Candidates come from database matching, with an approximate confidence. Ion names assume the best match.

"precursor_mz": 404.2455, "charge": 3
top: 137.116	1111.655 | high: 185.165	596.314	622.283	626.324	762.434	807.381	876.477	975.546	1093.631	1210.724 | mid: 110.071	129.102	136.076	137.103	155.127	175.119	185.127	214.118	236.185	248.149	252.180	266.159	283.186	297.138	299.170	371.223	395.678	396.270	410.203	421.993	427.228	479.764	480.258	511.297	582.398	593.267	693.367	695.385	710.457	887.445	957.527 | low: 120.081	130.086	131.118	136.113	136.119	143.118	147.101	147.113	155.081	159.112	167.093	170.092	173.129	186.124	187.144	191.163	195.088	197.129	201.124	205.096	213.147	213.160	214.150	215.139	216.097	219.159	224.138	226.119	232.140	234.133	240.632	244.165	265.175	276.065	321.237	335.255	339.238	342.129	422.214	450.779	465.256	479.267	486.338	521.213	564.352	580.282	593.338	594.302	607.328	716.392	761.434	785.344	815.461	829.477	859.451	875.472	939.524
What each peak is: y1 +K(+8) 155.13; y2 +Q 283.19; y3 +I 396.27; y4 +D 511.30; y5 +D 626.32; y6 +K(+8) 762.43; y7 +N 876.48; y8 +V 975.55; y9 +K(+8) 1111.66; y9³⁺ 371.22; b2 +VK(+8) 236.19; b3 +V 335.26; b7 815.46; y1-H2O 137.12; y2-H2O 265.18; y2-NH3 266.16; y7-NH3 859.45; y8-H2O 957.53; y8-H2O²⁺ 479.27; y8-NH3²⁺ 479.76; b2-NH3 219.16; parent 1210.72; VNK(+8)D internal 465.26; K(+8)DDI internal 480.26; K(+8)VNK(+8) internal 486.34
Top hit: VK(+8)VNK(+8)DDIQK(+8), 0.99
Mods: a heavy SILAC label on K2, a heavy SILAC label on K5 and a heavy SILAC label on K10; Calculated monoisotopic mass: 1209.7143 Da; Error: +0.3 ppm; Bond coverage: 9 of 9; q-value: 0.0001; From protein: Myosin-9 (MYH9, P35579); Position in protein: 65-74; Neutral mass: 1209.715 Da; Order taken from the database: none

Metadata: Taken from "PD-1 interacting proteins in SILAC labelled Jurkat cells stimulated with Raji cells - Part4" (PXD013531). The sample was taken from Homo sapiens. Sample details: strain: Jurkat T cells with heavy-labelled Raji B cells; material: PD-1-OST affinity-purified complexes from cell lysate; extract: Strep-Tactin affinity purification. The protease used was trypsin. The instrument used was Orbitrap Fusion Lumos. Peaks come from MaxQuant's processed lists, in which most multiply charged fragments are given as 1+.